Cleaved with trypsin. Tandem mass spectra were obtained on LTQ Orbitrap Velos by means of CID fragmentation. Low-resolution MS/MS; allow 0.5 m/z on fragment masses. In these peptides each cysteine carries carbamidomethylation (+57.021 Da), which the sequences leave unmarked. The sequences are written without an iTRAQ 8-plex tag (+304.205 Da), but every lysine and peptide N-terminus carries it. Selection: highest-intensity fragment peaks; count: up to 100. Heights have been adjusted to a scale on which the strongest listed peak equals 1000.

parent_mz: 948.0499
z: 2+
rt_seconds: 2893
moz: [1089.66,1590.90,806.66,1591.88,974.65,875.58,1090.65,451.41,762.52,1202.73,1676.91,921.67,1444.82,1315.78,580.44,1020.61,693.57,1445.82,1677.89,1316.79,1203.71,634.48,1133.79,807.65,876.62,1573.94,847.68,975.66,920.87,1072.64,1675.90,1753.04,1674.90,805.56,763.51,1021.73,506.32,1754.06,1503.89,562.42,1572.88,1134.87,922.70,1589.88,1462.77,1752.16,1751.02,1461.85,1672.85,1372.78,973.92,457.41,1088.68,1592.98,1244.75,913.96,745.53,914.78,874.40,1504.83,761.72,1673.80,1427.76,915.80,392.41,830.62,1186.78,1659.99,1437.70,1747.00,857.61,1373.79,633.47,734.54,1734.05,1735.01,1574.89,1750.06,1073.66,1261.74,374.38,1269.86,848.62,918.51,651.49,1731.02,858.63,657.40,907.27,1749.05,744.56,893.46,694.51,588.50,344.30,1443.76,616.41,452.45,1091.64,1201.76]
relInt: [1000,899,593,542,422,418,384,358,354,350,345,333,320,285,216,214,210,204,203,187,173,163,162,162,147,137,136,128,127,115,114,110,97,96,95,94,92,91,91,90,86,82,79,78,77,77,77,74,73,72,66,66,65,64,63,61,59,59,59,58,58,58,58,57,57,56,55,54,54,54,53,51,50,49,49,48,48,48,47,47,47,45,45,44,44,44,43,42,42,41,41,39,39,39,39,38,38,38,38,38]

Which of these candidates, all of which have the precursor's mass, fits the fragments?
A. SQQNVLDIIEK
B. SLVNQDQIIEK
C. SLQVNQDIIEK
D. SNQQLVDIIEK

D, SNQQLVDIIEK. How many b and y ions match? 14 for A, 10 for B, 13 for C and 19 for D.

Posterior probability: 0.99
Identified fragments:
- b1, 392.41
- y1, 451.41
- y1 M+1, 452.45
- b2, 506.32
- y2-H2O, 562.42
- y2, 580.44
- b3-H2O, 616.41
- b3, 634.48
- y3, 693.57
- y3 M+1, 694.51
- a4, 734.54
- b4-H2O, 744.56
- b4-NH3, 745.53
- b4, 762.52
- b4 M+1, 763.51
- y4, 806.66
- y4 M+1, 807.65
- b5-H2O, 857.61
- b5, 875.58
- b5 M+1, 876.62
- y5, 921.67
- y5 M+1, 922.70
- b6, 974.65
- b6 M+1, 975.66
- y6, 1020.61
- y6 M+1, 1021.73
- b7-NH3, 1072.64
- b7-NH3 M+1, 1073.66
- b7, 1089.66
- b7 M+1, 1090.65
- y7, 1133.79
- y7 M+1, 1134.87
- b8, 1202.73
- b8 M+1, 1203.71
- y8-NH3, 1244.75
- b9, 1315.78
- b9 M+1, 1316.79
- b10-NH3, 1427.76
- b10, 1444.82
- b10 M+1, 1445.82
- y10, 1503.89
- y10 M+1, 1504.83